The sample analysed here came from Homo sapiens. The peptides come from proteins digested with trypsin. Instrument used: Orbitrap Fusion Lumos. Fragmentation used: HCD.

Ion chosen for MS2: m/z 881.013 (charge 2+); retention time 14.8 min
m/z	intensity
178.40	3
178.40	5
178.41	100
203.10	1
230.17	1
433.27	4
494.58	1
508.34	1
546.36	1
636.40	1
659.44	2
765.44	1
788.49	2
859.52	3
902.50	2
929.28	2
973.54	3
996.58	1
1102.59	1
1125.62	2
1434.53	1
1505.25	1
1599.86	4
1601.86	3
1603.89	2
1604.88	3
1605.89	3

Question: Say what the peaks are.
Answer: 508.34 y2 | 636.40 y3 | 765.44 y4 | 902.50 y5 | 973.54 y6 | 1102.59 y7 | 433.27 b1 | 546.36 b2 | 659.44 b3 | 788.49 b4 | 859.52 b5 | 996.58 b6 | 1125.62 b7

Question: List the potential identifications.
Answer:
1. (tmtpro)-QLIEAHEQGK(tmtpro) 0.99

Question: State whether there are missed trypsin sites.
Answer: Zero missed sites.

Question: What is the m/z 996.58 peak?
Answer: The annotation at m/z 996.58 is b6, which stands for the first 6 residues (QLIEAH), charge 1+.

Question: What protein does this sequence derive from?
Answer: Elongator complex protein 3 (ELP3, Q9H9T3), residues 25 to 34.